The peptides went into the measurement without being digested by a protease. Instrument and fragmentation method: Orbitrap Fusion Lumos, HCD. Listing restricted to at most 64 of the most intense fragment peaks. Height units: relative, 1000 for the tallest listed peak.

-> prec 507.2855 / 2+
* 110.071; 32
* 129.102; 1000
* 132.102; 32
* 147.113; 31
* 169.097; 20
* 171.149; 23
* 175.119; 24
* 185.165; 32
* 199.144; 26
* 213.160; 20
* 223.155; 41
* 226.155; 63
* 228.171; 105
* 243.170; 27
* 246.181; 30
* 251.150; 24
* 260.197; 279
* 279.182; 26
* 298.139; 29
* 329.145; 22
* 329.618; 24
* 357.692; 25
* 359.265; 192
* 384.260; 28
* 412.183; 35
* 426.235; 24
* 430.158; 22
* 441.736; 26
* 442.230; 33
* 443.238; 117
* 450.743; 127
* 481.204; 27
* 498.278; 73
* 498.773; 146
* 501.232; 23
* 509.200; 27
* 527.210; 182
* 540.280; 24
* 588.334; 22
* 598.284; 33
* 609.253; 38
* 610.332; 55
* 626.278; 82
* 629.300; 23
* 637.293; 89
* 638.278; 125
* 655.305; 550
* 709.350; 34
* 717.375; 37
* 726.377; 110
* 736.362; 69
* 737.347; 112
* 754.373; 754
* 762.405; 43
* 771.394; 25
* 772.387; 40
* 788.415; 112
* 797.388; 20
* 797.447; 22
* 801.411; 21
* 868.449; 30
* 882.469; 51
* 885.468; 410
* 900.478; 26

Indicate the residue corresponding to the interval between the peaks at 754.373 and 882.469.
With a residue mass of 128.095, lysine (K) matches the gap of 128.096.

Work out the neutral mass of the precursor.
From (m/z − 1.00728) × 2 we get 1012.556 Da.

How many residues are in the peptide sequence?
Length: 9 residues.

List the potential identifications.
KPAENDVKL
Confidence in the match: very high

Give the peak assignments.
{"132.10": "y1 +L", "260.20": "y2 +K", "359.27": "y3 +V", "588.33": "y5 +ND", "717.38": "y6 +E", "788.42": "y7 +A", "885.47": "y8 +P", "443.24": "y8^2+", "226.16": "b2 +KP", "426.24": "b4 +AE", "540.28": "b5 +N", "655.31": "b6 +D", "754.37": "b7 +V", "882.47": "b8 +K", "441.74": "b8^2+", "243.17": "y2-NH3", "771.39": "y7-NH3", "868.45": "y8-NH3", "279.18": "b3-H2O", "637.29": "b6-H2O", "638.28": "b6-NH3", "736.36": "b7-H2O", "737.35": "b7-NH3", "726.38": "a7", "498.28": "precursor-H2O^2+", "498.77": "precursor-NH3^2+", "169.10": "int PA", "228.17": "int VK", "298.14": "int PAE", "329.15": "int NDV", "412.18": "int PAEN", "430.16": "int AEND", "527.21": "int PAEND", "626.28": "int PAENDV"}

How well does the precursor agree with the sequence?
Error in ppm: +1.1 (calculated m/z 507.2849).

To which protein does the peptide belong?
Ubiquitin-like domain-containing CTD phosphatase 1 (UBLCP1, Q8WVY7), residues 53 to 61.